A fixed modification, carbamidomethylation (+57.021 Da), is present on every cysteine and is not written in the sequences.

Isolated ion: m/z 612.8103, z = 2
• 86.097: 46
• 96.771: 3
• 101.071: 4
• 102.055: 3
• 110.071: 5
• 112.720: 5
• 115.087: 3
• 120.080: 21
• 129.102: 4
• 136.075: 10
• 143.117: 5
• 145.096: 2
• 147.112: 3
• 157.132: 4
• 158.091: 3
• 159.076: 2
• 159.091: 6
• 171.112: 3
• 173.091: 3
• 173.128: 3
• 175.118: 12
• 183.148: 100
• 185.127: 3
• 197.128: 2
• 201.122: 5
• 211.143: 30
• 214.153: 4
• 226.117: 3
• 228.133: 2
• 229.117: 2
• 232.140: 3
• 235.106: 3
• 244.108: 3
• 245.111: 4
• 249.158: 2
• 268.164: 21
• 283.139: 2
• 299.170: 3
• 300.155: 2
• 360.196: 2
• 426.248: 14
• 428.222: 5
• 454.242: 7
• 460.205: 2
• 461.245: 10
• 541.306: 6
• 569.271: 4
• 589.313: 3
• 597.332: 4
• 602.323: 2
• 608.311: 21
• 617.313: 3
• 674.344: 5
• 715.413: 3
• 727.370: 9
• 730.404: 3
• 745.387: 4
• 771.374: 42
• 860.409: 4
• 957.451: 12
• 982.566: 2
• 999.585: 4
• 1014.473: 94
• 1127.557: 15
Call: PIGWYFTQGR, 99%
Elemental formula: C59H81N15O14
Calculated mass: 1223.6087 Da
Share of listed intensity explained: 77%
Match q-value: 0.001
Observed mass: 1223.606 Da
Fragment ions:
• 86.097: 46 (immonium L/I)
• 96.771: 3 (?)
• 101.071: 4 (immonium Q)
• 102.055: 3 (?)
• 110.071: 5 (?)
• 112.720: 5 (?)
• 115.087: 3 (?)
• 120.080: 21 (immonium F)
• 129.102: 4 (?)
• 136.075: 10 (immonium Y)
• 143.117: 5 (int(IG-CO))
• 145.096: 2 (?)
• 147.112: 3 (?)
• 157.132: 4 (?)
• 158.091: 3 (y1-NH3+)
• 159.076: 2 (?)
• 159.091: 6 (immonium W)
• 171.112: 3 (int(IG))
• 173.091: 3 (?)
• 173.128: 3 (?)
• 175.118: 12 (y1+)
• 183.148: 100 (a2+)
• 185.127: 3 (?)
• 197.128: 2 (?)
• 201.122: 5 (?)
• 211.143: 30 (b2+)
• 214.153: 4 (?)
• 226.117: 3 (?)
• 228.133: 2 (?)
• 229.117: 2 (?)
• 232.140: 3 (y2+)
• 235.106: 3 (?)
• 244.108: 3 (int(GW))
• 245.111: 4 (?)
• 249.158: 2 (?)
• 268.164: 21 (b3+)
• 283.139: 2 (?)
• 299.170: 3 (?)
• 300.155: 2 (?)
• 360.196: 2 (y3+)
• 426.248: 14 (a4+)
• 428.222: 5 (?)
• 454.242: 7 (b4+)
• 460.205: 2 (?)
• 461.245: 10 (y4+)
• 541.306: 6 (?)
• 569.271: 4 (?)
• 589.313: 3 (?)
• 597.332: 4 (?)
• 602.323: 2 (?)
• 608.311: 21 (y5+)
• 617.313: 3 (?)
• 674.344: 5 (?)
• 715.413: 3 (?)
• 727.370: 9 (?)
• 730.404: 3 (?)
• 745.387: 4 (?)
• 771.374: 42 (y6+)
• 860.409: 4 (?)
• 957.451: 12 (y7+)
• 982.566: 2 (?)
• 999.585: 4 (?)
• 1014.473: 94 (y8+)
• 1127.557: 15 (y9+)

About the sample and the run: Conditions of this sample: organism: Synechococcus; treatment: cyanophage infection. The protease here was trypsin. Tandem mass spectra were obtained on Q Exactive by means of HCD fragmentation.